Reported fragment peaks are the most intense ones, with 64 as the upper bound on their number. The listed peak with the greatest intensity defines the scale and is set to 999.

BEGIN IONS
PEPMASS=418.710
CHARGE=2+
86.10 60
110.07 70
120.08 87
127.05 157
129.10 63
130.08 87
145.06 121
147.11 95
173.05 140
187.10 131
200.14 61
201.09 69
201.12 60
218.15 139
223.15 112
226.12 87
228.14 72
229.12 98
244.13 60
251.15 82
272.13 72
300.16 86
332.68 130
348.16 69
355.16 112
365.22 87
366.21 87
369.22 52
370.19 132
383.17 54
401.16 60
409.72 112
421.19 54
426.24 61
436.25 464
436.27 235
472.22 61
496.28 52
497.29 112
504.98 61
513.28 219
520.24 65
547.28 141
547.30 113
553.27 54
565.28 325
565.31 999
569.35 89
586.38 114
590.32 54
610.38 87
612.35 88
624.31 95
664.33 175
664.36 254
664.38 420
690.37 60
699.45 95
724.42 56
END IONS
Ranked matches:
* GDVEAFAK, probability 0.99
Share of listed intensity explained: 39%
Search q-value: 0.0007
Protein match: Proteasomal ubiquitin receptor ADRM1 (ADRM1, Q16186)
Position in protein: 372-379
Organism: Homo sapiens
Precursor neutral mass: 835.405 Da
Order taken from the database: G1-D2
Peaks accounted for:
120.08 immonium F
129.10 y1-H2O
145.06 a2
147.11 y1
173.05 b2
200.14 y2-H2O
201.12 y2-NH3
218.15 y2
244.13 a3
348.16 internal EAF
365.22 y3
401.16 b4
436.25 y4
547.28 y5-H2O
565.31 y5
664.36 y6

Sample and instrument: The sample material stems from Homo sapiens. Sample details: material: induced pluripotent stem cells; strain: 32R1-P32. Digested with trypsin. Which instrument? TripleTOF 5600.